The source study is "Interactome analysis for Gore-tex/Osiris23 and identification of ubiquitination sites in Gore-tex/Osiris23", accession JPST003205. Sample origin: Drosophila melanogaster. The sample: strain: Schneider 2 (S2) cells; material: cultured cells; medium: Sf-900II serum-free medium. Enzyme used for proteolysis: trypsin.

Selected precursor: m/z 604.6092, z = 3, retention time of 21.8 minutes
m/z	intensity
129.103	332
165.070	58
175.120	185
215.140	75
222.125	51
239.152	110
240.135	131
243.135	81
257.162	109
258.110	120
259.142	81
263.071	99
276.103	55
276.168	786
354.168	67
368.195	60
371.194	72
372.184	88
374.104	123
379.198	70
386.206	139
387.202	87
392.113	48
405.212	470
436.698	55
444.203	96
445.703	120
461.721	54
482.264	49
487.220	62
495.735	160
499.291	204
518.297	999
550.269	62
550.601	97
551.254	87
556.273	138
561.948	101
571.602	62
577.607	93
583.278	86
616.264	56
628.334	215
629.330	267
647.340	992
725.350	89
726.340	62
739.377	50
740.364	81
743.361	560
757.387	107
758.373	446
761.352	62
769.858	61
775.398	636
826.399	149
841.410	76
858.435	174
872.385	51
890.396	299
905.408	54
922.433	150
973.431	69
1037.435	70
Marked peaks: {"175.120": "y1 +R", "276.168": "y2 +T", "405.212": "y3 +E", "518.297": "y4 +L", "647.340": "y5 +E", "775.398": "y6 +Q", "922.433": "y7 +M(+15.99)", "461.721": "y7++", "257.162": "b2 +KQ", "386.206": "b3 +E", "499.291": "b4 +L", "628.334": "b5 +E", "743.361": "b6 +D", "372.184": "b6++", "890.396": "b7 +M(+15.99)", "445.703": "b7++", "1037.435": "b8 +M(+15.99)", "259.142": "y2-NH3", "387.202": "y3-H2O", "629.330": "y5-H2O", "757.387": "y6-H2O", "758.373": "y6-NH3", "379.198": "y6-H2O++", "858.435": "y7-CH4SO", "905.408": "y7-NH3", "239.152": "b2-H2O", "240.135": "b2-NH3", "368.195": "b3-H2O", "482.264": "b4-NH3", "725.350": "b6-H2O", "726.340": "b6-NH3", "826.399": "b7-CH4SO", "872.385": "b7-H2O", "436.698": "b7-H2O++", "973.431": "b8-CH4SO", "583.278": "parent-CH4SO+++", "215.140": "int(EL-CO)", "243.135": "int(EL)", "258.110": "int(QE)", "263.071": "int(DM(+15.99))", "276.103": "int(M(+15.99)Q)", "371.194": "int(QEL)", "374.104": "int(EDM(+15.99)-H2O)", "392.113": "int(EDM(+15.99))"}
Rank 1: KQELEDM(+15.99)M(+15.99)QELETR (secure, 99%)
Modifications: oxidation on M7 and oxidation on M8
Formula: C72H122N20O30S2
Theoretical neutral mass: 1810.8077 Da
Matched intensity: 83%
Bond coverage: 12 of 13
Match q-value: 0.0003
Measured neutral mass: 1810.806 Da
Order not fixed by the main ion series: K1-Q2